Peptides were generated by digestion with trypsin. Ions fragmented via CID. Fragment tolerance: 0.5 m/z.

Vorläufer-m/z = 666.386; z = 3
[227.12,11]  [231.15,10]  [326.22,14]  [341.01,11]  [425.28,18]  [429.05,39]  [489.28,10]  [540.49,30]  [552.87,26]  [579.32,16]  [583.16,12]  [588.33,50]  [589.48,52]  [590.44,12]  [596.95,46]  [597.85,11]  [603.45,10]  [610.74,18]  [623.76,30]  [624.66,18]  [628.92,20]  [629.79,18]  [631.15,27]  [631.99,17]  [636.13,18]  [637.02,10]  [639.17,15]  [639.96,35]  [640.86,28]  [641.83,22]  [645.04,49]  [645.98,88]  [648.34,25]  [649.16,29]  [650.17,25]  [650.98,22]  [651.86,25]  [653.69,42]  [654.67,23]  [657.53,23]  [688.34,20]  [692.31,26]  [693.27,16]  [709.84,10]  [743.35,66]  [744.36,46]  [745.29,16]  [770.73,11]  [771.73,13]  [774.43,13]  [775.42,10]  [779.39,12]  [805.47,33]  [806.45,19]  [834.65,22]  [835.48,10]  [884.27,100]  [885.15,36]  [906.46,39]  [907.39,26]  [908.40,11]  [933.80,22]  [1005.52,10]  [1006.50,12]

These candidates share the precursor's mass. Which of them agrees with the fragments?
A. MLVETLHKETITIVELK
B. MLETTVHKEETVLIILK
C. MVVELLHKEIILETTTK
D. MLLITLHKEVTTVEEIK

Option: C; peptide: MVVELLHKEIILETTTK.

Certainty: 0.99
Explained peaks:
231.15 b2
540.49 b9^2
579.32 y5
588.33 y10^2
596.95 b10^2
653.69 b11^2
692.31 y6
709.84 b12^2
774.43 b13^2
805.47 y7
806.45 y7 iso1
834.65 y14^2
884.27 y15^2
933.80 y16^2